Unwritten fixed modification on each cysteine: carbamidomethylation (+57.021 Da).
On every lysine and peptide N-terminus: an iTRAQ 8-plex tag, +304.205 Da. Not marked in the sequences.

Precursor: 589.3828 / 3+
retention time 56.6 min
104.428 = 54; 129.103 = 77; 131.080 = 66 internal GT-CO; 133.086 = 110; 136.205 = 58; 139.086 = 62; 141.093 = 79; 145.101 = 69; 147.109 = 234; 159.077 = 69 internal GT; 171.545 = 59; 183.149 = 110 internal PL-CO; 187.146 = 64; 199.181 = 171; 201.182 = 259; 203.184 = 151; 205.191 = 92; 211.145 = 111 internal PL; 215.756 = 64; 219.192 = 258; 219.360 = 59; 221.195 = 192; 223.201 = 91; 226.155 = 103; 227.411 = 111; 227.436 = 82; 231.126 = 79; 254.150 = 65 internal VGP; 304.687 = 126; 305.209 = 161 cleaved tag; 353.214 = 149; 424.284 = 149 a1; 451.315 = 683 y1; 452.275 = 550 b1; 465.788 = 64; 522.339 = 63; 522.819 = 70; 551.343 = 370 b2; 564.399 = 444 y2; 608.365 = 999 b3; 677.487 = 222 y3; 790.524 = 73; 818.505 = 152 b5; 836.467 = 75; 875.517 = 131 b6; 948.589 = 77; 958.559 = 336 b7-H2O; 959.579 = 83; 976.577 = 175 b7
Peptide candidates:
- FVGPLGTIIIK (high)
Formula: C71[13C]14H144N18[15N]2O19 | Theoretical neutral mass: 1765.1327 Da | Precursor error: -3.5 ppm | Cleavages seen: 9 of 10 | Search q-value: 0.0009 | Measured neutral mass: 1765.127 Da | Residues the ladder does not order: P4-L5

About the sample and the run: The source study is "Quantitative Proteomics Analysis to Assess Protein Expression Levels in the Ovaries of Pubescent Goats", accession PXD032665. The sample analysed here came from Capra hircus. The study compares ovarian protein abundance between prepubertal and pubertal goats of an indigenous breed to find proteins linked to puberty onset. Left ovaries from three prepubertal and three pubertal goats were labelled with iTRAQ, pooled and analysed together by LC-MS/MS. The proteins underwent trypsin digestion. MS instrument: Q Exactive HF.